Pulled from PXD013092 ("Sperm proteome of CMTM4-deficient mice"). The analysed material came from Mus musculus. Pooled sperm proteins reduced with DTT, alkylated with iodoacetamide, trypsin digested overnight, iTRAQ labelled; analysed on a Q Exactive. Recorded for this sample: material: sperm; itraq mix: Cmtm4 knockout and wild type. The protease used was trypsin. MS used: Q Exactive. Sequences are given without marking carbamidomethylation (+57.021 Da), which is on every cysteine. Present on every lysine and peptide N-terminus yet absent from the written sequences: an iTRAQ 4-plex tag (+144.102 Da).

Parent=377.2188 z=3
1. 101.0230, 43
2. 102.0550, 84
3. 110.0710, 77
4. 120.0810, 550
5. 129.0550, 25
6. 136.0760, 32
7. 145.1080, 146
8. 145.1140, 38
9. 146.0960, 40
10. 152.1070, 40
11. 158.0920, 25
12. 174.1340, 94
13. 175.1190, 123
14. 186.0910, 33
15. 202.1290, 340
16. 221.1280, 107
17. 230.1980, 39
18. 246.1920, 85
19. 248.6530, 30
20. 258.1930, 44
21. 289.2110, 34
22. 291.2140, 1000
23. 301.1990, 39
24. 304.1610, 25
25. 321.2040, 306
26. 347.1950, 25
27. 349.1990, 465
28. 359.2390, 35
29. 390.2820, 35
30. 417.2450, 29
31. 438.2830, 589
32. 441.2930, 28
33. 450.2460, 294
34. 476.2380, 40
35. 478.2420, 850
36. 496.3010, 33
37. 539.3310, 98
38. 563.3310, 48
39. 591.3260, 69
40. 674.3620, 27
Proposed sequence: GFELTFK [highly likely, 90%]
Modified residues: only the fixed ones | Molecular formula: C49[13C]6H84N10[15N]2O13 | Calculated monoisotopic mass: 1128.6423 Da | Share of listed intensity explained: 82% | Bonds covered: 6 of 6 | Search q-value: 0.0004 | Organism: Mus musculus
Marked peaks: imm. E at 102.0550; imm. F at 120.0810; whole tag at 145.1080; a1 at 174.1340; b1 at 202.1290; y1 at 291.2140; a2 at 321.2040; b2 at 349.1990; y2 at 438.2830; a3 at 450.2460; b3 at 478.2420; y3 at 539.3310; a4 at 563.3310; b4 at 591.3260; b5-18 at 674.3620